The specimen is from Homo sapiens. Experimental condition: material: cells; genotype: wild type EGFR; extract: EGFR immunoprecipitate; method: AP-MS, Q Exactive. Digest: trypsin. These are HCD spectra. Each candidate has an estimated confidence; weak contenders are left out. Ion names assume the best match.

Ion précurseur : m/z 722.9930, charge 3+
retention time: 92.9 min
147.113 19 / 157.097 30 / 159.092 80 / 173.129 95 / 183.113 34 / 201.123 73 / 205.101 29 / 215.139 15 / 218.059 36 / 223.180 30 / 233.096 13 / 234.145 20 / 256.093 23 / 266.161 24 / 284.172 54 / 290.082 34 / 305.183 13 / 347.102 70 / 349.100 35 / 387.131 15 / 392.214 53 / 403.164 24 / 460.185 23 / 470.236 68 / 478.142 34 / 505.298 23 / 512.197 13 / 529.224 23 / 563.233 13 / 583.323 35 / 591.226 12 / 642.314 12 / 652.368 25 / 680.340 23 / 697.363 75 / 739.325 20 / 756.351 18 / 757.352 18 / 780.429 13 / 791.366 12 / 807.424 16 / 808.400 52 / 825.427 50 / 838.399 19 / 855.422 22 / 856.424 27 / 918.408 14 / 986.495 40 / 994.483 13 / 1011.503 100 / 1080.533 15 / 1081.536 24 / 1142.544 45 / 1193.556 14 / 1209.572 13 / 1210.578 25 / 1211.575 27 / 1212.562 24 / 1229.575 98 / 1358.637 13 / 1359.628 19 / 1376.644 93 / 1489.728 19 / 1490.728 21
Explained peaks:
m/z 147.113: y1
m/z 159.092: W immonium
m/z 173.129: a2
m/z 183.113: b2-H2O
m/z 201.123: b2
m/z 205.101: internal TM-CO
m/z 218.059: internal GC[+57.0215]
m/z 233.096: internal TM
m/z 266.161: y2-H2O
m/z 284.172: y2
m/z 290.082: internal C[+57.0215]E
m/z 347.102: internal GC[+57.0215]E
m/z 349.100: internal MGC[+57.0215]
m/z 403.164: internal C[+57.0215]EI
m/z 460.185: internal GC[+57.0215]EI
m/z 470.236: y4
m/z 478.142: internal MGC[+57.0215]E
m/z 583.323: y5
m/z 680.340: y6-NH3
m/z 697.363: y6
m/z 808.400: y7-NH3
m/z 825.427: y7
m/z 918.408: y15^2
m/z 994.483: y8-NH3
m/z 1011.503: y8
m/z 1142.544: y9
m/z 1211.575: y10-H2O
m/z 1229.575: y10
m/z 1358.637: y11-H2O
m/z 1359.628: y11-NH3
m/z 1376.644: y11
m/z 1489.728: y12
m/z 1490.728: y12 M+1
Peptide matches:
1. VTMGC[+57.0215]EIFSMWQNLGEHK (confidence 90%)
Elemental formula: C94H143N25O28S3; Calculated monoisotopic mass: 2165.9697 Da; Matched intensity: 69%; Protein: Dedicator of cytokinesis protein 4 (DOCK4, Q8N1I0)